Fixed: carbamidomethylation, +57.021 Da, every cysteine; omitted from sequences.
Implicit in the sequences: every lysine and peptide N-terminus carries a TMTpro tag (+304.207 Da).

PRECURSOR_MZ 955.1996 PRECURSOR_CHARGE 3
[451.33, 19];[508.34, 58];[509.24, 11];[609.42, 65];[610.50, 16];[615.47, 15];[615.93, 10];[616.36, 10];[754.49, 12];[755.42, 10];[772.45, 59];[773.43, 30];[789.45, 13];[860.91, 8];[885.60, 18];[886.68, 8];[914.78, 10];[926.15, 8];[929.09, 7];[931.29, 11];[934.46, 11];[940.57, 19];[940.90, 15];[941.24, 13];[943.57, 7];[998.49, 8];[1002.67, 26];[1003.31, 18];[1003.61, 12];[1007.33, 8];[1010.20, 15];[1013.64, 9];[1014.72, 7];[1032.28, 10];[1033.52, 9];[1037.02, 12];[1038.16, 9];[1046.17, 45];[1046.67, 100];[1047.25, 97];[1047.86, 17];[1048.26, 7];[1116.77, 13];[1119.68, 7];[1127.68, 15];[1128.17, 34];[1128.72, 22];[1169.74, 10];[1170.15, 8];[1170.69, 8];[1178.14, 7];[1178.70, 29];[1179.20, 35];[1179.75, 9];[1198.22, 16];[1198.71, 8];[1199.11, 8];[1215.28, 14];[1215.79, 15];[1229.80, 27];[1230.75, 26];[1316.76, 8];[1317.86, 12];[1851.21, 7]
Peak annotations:
- y1, 451.33
- y2, 508.34
- y3, 609.42
- y4, 772.45
- y5, 885.60
- y6, 1013.64
- y14 2+, 931.29
- b5, 789.45
- b7, 1002.67
- b8, 1116.77
- b9, 1229.80
- b9 2+, 615.47
- b10, 1316.76
- b17 2+, 1046.17
- b18 2+, 1127.68
- b19 2+, 1178.14
- y4-H2O, 754.49
- y2 iso1, 509.24
- y3 iso1, 610.50
- y4 iso1, 773.43
- y5 iso1, 886.68
- y6 iso1, 1014.72
- b9 iso1, 1230.75
Leading candidate: TAALQNVNISGSFELQLYTGK at M+1
Chance of being right: 0.45
Competing matches: TAALQNVNISGSFELQ(+0.98)LYTGK (0.20)
Precursor neutral mass: 2862.577 Da (M+1 peak)

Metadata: The sample under study is from Macaca mulatta. Conditions of this sample: run type: fraction series; material: seminal fluid; mixed conditions: pre-THC, moderate THC, heavy THC and post-discontinuation samples plus pooled reference. Proteins were proteolysed with trypsin. Acquired on Orbitrap Fusion. Fragments were measured at unit resolution, so match them within 0.5 m/z.